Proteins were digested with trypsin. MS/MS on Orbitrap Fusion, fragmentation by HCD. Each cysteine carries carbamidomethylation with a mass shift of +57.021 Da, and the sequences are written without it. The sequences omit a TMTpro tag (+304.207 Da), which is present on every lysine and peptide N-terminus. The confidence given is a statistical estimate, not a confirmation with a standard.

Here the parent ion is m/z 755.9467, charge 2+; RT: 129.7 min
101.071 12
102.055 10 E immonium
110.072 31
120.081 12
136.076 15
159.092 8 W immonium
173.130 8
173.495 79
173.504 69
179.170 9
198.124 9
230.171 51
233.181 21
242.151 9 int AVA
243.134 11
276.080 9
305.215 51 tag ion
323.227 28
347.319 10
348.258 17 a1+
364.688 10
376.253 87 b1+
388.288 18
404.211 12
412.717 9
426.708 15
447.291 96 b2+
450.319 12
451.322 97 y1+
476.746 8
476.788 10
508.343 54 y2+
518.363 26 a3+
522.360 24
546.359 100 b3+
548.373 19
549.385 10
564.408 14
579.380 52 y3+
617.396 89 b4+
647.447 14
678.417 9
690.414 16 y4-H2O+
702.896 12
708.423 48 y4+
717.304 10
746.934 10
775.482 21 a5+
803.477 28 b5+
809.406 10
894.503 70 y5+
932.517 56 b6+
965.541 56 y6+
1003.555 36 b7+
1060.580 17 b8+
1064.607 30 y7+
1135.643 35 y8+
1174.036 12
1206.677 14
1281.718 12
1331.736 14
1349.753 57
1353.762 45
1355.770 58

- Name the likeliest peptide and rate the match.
  AAVAWEAGK
Posterior probability: 90%

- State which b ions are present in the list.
  b1, b2, b3, b4, b5, b6, b7 and b8.

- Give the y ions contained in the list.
  y1, y2, y3, y4, y5, y6, y7 and y8.

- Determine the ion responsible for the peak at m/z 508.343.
  At m/z 508.343 the ion is y2+, which denotes the last 2 residues (GK), charge 1+.

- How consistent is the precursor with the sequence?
  Against the calculated m/z of 755.9473, the error is -0.8 ppm.